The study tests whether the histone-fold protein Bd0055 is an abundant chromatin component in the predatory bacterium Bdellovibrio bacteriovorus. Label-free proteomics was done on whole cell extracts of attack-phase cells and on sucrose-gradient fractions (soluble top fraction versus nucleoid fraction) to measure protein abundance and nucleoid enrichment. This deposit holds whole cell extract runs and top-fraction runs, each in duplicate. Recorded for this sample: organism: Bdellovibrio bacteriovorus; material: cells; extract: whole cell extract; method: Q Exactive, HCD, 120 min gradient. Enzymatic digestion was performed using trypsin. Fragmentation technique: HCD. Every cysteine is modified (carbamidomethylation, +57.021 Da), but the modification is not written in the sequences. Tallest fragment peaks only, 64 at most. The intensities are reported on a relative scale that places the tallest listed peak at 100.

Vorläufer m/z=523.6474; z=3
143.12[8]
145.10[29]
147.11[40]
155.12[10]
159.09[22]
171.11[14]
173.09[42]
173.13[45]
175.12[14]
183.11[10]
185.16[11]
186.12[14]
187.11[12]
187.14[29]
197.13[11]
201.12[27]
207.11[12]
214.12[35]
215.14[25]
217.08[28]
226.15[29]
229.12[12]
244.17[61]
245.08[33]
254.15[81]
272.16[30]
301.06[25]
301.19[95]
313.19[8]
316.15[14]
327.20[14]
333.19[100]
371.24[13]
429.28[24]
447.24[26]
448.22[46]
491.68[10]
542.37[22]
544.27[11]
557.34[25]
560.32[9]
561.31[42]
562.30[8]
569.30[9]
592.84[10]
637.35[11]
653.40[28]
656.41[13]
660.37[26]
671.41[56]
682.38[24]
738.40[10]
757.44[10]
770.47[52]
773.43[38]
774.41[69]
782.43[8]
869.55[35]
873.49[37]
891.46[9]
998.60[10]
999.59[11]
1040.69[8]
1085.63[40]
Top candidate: IGTLVSEVVEIKPGK [almost certain]
Molecular formula: C71H125N17O22 | Calculated monoisotopic mass: 1567.9185 Da | Explained intensity: 40% | From protein: DUF3108 domain-containing protein (B9G79_11335, A0A1Z3N9I6) | Taxon: Bdellovibrio bacteriovorus | Order not shown by the fragments: I1-G2, P13-G14
Ion assignments:
143.12[8] a2
145.10[29] n/a
147.11[40] y1
155.12[10] n/a
159.09[22] n/a
171.11[14] b2
173.09[42] n/a
173.13[45] n/a
175.12[14] n/a
183.11[10] n/a
185.16[11] n/a
186.12[14] y2-18
187.11[12] y2-17
187.14[29] n/a
197.13[11] n/a
201.12[27] n/a
207.11[12] n/a
214.12[35] n/a
215.14[25] n/a
217.08[28] n/a
226.15[29] n/a
229.12[12] n/a
244.17[61] a3
245.08[33] n/a
254.15[81] b3-18
272.16[30] b3
301.06[25] n/a
301.19[95] y3
313.19[8] n/a
316.15[14] internal VSE
327.20[14] y6-18(2+)
333.19[100] n/a
371.24[13] n/a
429.28[24] y4
447.24[26] n/a
448.22[46] n/a
491.68[10] n/a
542.37[22] y5
544.27[11] n/a
557.34[25] n/a
560.32[9] n/a
561.31[42] n/a
562.30[8] n/a
569.30[9] n/a
592.84[10] y11(2+)
637.35[11] n/a
653.40[28] y6-18
656.41[13] n/a
660.37[26] n/a
671.41[56] y6
682.38[24] b7-18
738.40[10] n/a
757.44[10] n/a
770.47[52] y7
773.43[38] n/a
774.41[69] n/a
782.43[8] n/a
869.55[35] y8
873.49[37] n/a
891.46[9] n/a
998.60[10] y9
999.59[11] n/a
1040.69[8] n/a
1085.63[40] y10